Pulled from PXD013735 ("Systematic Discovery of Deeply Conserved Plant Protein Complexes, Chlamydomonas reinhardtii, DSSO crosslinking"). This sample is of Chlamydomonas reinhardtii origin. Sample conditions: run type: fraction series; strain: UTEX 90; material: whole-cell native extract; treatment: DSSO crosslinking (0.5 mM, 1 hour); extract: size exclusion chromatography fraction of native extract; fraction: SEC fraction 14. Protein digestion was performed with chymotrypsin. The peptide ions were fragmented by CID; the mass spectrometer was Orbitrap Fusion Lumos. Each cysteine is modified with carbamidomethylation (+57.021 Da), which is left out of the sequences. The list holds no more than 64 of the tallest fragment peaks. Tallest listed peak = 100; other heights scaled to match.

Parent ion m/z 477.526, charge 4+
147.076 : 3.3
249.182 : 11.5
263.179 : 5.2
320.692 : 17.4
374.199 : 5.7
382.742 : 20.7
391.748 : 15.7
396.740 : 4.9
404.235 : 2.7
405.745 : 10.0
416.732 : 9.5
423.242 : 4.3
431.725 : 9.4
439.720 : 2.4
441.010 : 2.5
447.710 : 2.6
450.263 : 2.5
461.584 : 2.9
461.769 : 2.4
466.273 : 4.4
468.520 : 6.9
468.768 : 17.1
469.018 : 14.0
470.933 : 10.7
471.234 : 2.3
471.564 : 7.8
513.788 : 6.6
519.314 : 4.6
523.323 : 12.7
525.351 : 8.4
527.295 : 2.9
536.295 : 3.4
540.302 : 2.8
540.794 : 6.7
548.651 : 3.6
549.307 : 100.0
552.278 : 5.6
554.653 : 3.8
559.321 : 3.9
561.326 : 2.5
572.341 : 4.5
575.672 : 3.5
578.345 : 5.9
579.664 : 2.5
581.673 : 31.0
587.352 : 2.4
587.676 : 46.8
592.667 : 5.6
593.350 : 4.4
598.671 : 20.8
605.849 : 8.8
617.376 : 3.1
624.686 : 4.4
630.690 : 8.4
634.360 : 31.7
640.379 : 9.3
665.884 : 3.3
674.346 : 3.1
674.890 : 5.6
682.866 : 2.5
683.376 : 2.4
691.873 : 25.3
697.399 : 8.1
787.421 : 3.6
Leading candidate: LGRVVDGLARPVDGKGAVQ
Match probability: 99%
Other candidates: n/a
Calculated monoisotopic mass: 1906.0748 Da
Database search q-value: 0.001
From protein: ATP synthase subunit alpha, chloroplastic (atpA, P26526)
Neutral mass: 1906.075 Da
Order not shown by the fragments: R3-V5, P11-V12, G14-A17
Assigned peaks: 147.076 (y1), 263.179 (b5^2), 320.692 (b6^2), 396.740 (b8-H2O^2), 404.235 (y12^3), 405.745 (b8^2), 423.242 (y13^3), 450.263 (b13^3), 461.584 (y14^3), 513.788 (y10^2), 519.314 (b10^2), 525.351 (b5), 540.302 (y11-H2O^2), 540.794 (y11-NH3^2), 549.307 (y11^2), 554.653 (b17^3), 559.321 (y6), 579.664 (y17^3), 587.676 (b18^3), 598.671 (y18^3), 605.849 (y12^2), 617.376 (b12^2), 634.360 (y13^2), 640.379 (b6), 665.884 (b13-H2O^2), 674.346 (y7), 674.890 (b13^2), 682.866 (y14-H2O^2), 691.873 (y14^2), 697.399 (b7)